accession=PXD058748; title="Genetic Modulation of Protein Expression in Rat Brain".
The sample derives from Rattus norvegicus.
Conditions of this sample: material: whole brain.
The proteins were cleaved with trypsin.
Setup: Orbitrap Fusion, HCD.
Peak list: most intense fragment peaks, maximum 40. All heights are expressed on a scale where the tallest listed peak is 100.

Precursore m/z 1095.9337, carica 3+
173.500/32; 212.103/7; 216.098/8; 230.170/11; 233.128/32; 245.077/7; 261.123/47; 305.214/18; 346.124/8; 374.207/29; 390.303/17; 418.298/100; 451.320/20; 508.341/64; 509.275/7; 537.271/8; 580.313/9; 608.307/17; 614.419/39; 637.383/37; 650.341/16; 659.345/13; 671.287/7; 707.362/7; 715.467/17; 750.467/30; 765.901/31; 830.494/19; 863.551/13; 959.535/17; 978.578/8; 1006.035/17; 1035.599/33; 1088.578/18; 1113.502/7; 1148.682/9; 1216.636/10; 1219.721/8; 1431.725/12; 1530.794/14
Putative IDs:
- (tmtpro)-IPVTDEEQTNVPYIYAIGDILEGK(tmtpro)	confident
Molecular formula: C137[13C]14H239N29[15N]4O47
Theoretical neutral mass: 3284.7677 Da
Precursor mass error: +3.5 ppm
Explained intensity: 81%
Bond coverage: 18 of 23
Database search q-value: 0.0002
From protein: Thioredoxin reductase 1, cytoplasmic (Txnrd1, O89049)
Species: Rattus norvegicus
Assigned peaks: 216.10 TN internal | 233.13 PY-CO internal | 245.08 DE internal | 261.12 PY internal | 305.21 tag ion | 346.12 TDE internal | 374.21 PYI internal | 390.30 a1 | 418.30 b1 | 451.32 y1 | 508.34 y2 | 537.27 PYIY internal | 608.31 PYIYA internal | 614.42 b3 | 637.38 y3 | 671.29 PVTDEE internal | 715.47 b4 | 750.47 y4 | 830.49 b5 | 863.55 y5 | 959.54 b6 | 978.58 y6 | 1035.60 y7 | 1088.58 b7 | 1148.68 y8 | 1216.64 b8 | 1219.72 y9 | 1431.73 b10 | 1530.79 b11